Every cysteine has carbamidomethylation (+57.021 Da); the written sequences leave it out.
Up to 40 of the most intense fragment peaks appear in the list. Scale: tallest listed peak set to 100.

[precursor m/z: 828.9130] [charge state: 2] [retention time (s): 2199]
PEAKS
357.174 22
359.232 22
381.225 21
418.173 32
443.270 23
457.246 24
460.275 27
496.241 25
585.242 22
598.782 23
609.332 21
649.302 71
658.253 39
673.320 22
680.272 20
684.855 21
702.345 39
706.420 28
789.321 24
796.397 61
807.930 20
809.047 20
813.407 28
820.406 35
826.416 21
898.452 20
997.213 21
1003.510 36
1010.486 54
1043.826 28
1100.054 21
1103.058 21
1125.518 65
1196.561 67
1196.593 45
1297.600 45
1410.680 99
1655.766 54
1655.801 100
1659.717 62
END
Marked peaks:
1010.486 y9
1125.518 y10 +N(+0.98)
1196.561 y11 +A
598.782 y11++
1297.600 y12 +T
649.302 y12++
1410.680 y13 +I
443.270 b4-H2O
820.406 precursor-NH3++
Best hit: FVITAN(+0.98)GQTVFSESR
Estimated confidence: 85%
Close rivals: nothing close
Elemental formula: C73H113N19O25; Bond coverage: 5 of 14; Precursor neutral mass: 1655.811 Da; Order not fixed by the main ion series: F1-V2, G7-R15

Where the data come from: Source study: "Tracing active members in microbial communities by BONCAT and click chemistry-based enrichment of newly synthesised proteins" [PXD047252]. Species in the dataset: Saccharomyces cerevisiae and Escherichia coli str. K-12 substr. W3110. Proteins were subjected to digestion with trypsin. The data come from Bruker Daltonics timsTOF series.